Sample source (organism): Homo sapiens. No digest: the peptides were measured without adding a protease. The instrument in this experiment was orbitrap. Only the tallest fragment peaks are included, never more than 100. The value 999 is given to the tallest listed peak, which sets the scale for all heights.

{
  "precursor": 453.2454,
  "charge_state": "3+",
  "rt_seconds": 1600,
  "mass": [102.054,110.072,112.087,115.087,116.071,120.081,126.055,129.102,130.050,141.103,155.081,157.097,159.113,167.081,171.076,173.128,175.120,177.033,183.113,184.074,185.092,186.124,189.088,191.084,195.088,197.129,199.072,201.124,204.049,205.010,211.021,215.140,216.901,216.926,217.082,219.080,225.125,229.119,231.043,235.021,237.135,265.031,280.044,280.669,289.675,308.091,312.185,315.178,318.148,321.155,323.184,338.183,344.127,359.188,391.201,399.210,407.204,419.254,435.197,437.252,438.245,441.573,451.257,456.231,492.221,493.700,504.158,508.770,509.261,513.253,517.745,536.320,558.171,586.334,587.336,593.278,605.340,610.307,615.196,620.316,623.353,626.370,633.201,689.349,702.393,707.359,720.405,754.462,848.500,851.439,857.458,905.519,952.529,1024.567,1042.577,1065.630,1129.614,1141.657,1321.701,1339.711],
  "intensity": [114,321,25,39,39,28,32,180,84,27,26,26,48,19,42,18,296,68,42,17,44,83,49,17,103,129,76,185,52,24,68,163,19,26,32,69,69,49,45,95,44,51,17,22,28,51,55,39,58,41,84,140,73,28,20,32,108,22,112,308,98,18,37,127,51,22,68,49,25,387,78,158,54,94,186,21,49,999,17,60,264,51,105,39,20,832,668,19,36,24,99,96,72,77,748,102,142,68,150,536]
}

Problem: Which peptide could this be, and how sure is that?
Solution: {"ESVHGKPSVVYR": "near certain, 99%"}

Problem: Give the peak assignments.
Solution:
mz,ion
175.120,y1
338.183,y2
437.252,y3
536.320,y4
623.353,y5
720.405,y6
848.500,y7
905.519,y8
1042.577,y9
1141.657,y10
217.082,b2
321.155,y2-NH3
605.340,y5-H2O
702.393,y6-H2O
1024.567,y9-H2O
199.072,b2-H2O
435.197,b4-H2O
492.221,b5-H2O
620.316,b6-H2O
359.188,b7-H2O^2+
102.054,a1
189.088,a2
323.184,int(HGK)
110.072,imm(H)
112.087,imm(R-NH3)

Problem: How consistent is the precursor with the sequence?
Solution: Theoretical m/z = 453.2456, thus error = -0.5 ppm.

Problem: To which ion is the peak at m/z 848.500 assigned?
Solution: Peak at m/z 848.500, assigned y7: the last 7 residues (KPSVVYR), charge 1+.

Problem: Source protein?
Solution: Protein RER1 (RER1, O15258), residues 9 to 20.